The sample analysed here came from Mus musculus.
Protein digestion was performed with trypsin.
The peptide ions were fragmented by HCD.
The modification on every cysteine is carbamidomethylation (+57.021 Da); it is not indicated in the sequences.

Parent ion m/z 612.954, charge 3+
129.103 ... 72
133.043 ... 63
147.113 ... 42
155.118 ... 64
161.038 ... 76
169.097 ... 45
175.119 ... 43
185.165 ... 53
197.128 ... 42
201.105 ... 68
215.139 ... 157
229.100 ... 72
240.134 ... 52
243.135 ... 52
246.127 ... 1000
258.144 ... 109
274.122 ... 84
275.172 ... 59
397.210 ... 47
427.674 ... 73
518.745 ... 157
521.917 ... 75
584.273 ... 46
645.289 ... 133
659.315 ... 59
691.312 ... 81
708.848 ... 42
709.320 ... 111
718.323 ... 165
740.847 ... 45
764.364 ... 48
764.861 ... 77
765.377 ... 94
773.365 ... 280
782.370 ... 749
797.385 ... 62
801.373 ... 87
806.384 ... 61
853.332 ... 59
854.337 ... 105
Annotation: y1 +K 147.113 | y2 +Q 275.172 | y7 801.373 | y14^2+ 782.370 | y14^3+ 521.917 | b2 +CI 274.122 | b9^2+ 518.745 | y1-H2O 129.103 | y2-NH3 258.144 | y14-H2O^2+ 773.365 | a1 133.043 | a2 246.127 | PA internal 169.097
Interpretation: CIPALDSLKPANEDQK and a calcium ion in place of two protons (+37.947 Da), position not fixed by the fragments 0.40
Neutral mass: 1835.840 Da